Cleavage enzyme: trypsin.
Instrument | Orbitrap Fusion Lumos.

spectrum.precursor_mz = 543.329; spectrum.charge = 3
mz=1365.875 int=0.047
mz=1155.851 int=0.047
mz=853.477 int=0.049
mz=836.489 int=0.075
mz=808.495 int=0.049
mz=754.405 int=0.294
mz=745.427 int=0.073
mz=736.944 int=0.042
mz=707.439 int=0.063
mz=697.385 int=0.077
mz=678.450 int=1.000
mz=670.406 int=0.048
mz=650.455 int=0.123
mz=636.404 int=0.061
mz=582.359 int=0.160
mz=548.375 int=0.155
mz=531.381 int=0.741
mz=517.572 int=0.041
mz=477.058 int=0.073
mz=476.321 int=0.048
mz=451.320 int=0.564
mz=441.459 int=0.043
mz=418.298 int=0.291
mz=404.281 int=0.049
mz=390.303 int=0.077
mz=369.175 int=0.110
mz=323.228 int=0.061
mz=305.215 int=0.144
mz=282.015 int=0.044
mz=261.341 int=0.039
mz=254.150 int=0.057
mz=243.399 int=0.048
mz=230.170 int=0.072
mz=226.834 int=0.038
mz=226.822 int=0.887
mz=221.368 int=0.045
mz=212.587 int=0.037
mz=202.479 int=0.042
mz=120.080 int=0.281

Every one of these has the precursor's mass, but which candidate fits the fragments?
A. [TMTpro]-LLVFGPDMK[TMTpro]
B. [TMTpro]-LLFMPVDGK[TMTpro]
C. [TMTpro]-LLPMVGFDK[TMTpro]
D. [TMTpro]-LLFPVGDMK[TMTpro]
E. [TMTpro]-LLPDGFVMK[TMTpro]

Answer: D ([TMTpro]-LLFPVGDMK[TMTpro]).

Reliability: very high, 99%
Peak annotations: 678.450 -> b3, 531.381 -> b2, 451.320 -> y1, 754.405 -> y4, 418.298 -> b1, 120.080 -> F immonium, 582.359 -> y2, 305.215 -> tag ion, 650.455 -> a3, 369.175 -> int(PVGD), 697.385 -> y3, 390.303 -> a1, 254.150 -> int(PVG), 853.477 -> y5